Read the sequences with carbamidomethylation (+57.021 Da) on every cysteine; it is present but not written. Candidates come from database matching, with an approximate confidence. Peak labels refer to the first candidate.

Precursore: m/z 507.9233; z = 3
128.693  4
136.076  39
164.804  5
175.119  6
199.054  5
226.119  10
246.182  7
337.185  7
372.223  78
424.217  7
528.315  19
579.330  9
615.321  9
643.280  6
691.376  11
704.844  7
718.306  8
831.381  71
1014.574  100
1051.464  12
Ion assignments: y3 (372.22), y5 (528.32), y6 (691.38), y12^2 (704.84), b7 (831.38), b9 (1051.46), internal-PQ (226.12), Y immonium (136.08)
Best match: LTRDETN[+0.9840]YGVPQK
Probability correct: 40%

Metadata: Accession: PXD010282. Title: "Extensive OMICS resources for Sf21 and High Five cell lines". The study's record names Spodoptera frugiperda and Trichoplusia ni. The sample: strain: High Five; material: cells; extract: tryptic peptides, high pH reversed-phase prefractionated; method: MaxQuant Andromeda peak list, HCD FTMS. Proteins were cut into peptides with trypsin. Fragment peaks have been charge-reduced to 1+ wherever their charge could be determined.